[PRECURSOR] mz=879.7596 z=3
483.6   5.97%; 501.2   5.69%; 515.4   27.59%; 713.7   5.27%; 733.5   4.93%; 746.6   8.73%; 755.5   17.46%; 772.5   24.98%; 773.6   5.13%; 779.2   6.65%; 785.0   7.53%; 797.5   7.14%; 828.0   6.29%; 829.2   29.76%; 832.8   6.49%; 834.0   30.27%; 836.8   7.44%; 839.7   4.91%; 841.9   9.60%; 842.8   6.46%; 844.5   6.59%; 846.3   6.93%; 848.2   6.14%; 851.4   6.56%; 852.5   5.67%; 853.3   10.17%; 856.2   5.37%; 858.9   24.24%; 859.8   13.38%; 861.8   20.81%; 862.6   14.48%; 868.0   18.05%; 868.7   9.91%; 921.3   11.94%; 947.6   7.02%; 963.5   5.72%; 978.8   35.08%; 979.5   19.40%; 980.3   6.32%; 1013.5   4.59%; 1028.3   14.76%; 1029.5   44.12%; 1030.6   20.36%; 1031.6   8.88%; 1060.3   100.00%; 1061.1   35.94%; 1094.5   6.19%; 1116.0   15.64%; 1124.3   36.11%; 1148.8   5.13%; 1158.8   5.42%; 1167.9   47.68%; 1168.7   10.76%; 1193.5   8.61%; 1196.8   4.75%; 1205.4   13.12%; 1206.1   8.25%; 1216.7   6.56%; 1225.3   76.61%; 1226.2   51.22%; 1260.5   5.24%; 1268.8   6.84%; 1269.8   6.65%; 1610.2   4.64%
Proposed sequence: TSDSQYDALITSNLVPM[Oxidation]YEAFKK (secure, 99%)
PTMs: oxidation on M17
Molecular formula: C117H181N27O40S
Calculated mass: 2636.2680 Da
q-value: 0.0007
Measured neutral mass: 2636.257 Da
Annotated peaks:
- 501.2: b5-18
- 515.4: y8^2 or y13^3
- 746.6: b14-18^2
- 755.5: b14^2
- 772.5: y13^2
- 779.2: b7-18
- 797.5: b7
- 829.2: y14^2
- 844.5: b16-18^2
- 846.3: y22^3
- 851.4: b8-17
- 853.3: b16^2
- 921.3: y16^2
- 963.5: b9-18
- 978.8: y17^2
- 1029.5: y8
- 1030.6: y8+i
- 1060.3: y18^2
- 1094.5: b10
- 1124.3: y19^2
- 1167.9: y20^2
- 1225.3: y21^2
- 1268.8: y22^2

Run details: Cleaved with trypsin. Instrument: LTQ Orbitrap Velos; fragmentation: CID. Fragment m/z values are accurate only to about 0.5.